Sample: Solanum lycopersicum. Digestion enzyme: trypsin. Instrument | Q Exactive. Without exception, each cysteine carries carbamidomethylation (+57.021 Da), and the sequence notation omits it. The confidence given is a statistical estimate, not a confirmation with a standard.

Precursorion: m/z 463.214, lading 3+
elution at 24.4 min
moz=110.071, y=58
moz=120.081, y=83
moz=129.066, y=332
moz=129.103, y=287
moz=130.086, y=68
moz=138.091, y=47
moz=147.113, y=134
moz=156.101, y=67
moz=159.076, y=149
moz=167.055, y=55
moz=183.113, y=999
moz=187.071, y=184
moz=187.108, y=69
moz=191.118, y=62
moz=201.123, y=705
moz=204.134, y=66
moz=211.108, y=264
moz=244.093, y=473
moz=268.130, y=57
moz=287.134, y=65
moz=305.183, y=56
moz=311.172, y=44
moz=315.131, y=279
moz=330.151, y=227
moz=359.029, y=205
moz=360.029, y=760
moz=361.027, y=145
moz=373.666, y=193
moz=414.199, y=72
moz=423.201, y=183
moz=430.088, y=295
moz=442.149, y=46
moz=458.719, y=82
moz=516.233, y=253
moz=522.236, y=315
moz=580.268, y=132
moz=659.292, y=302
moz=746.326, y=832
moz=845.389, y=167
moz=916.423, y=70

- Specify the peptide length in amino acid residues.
  A total of 14 residues.

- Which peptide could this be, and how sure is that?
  {"EVGADAVSHGCTGK": 0.99}

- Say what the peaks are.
  110.071 is imm H, 129.066 is internal-GA, 129.103 is y1-H2O+, 130.086 is y1-NH3+, 147.113 is y1+, 159.076 is internal-TG, 187.071 is internal-AD, 187.108 is y2-NH3+, 201.123 is a2+, 204.134 is y2+, 211.108 is b2-H2O+, 244.093 is internal-GAD, 268.130 is b3-H2O+, 305.183 is y3+, 315.131 is internal-GADA, 330.151 is y6++, 373.666 is y7++, 414.199 is y8-H2O++, 423.201 is y8++, 442.149 is internal-SHGC, 458.719 is y9++, 516.233 is y10++, 522.236 is y5+, 580.268 is y12++, 659.292 is y6+, 746.326 is y7+, 845.389 is y8+, 916.423 is y9+